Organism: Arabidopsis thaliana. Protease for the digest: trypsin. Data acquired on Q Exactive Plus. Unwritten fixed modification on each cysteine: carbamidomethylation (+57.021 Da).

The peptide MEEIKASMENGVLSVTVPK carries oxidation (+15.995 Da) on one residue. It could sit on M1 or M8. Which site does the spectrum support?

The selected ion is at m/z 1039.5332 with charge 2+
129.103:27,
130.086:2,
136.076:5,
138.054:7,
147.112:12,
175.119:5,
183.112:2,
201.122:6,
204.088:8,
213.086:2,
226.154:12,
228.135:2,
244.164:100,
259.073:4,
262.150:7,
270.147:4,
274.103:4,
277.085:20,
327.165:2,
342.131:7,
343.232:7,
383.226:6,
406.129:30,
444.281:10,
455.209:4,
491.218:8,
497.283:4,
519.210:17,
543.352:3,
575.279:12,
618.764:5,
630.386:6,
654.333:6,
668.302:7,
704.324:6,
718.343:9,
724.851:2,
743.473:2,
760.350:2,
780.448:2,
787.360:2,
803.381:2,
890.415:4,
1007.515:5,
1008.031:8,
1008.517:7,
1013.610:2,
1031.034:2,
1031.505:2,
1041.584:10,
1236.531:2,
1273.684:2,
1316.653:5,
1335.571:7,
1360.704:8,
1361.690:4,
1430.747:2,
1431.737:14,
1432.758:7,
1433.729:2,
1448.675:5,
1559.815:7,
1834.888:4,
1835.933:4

The residue carrying it is M1: M(+15.99)EEIKASMENGVLSVTVPK. The signal assigned to b2 at 277.085, b3 at 406.129 and b4 at 519.210 is compatible with M1 and not with M8.

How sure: near certain, 99%
Interpreted peaks:
mz,ion
129.103,y1-18
130.086,y1-17
147.112,y1
183.112,int(LS-18)
201.122,int(LS)
213.086,b2-64
226.154,y2-18
244.164,y2
259.073,b2-18
277.085,b2
342.131,b3-64
343.232,y3
406.129,b3
444.281,y4
491.218,a4
519.210,b4
543.352,y5
618.764,b11(2+)
630.386,y6
668.302,b12(2+)
718.343,b6
724.851,b13(2+)
743.473,y7
787.360,b7-18
1013.610,y10
1031.034,prec-17(2+)
1236.531,b11
1273.684,y12
1335.571,b12
1360.704,y13
1431.737,y14
1448.675,b13
1559.815,y15
1834.888,b17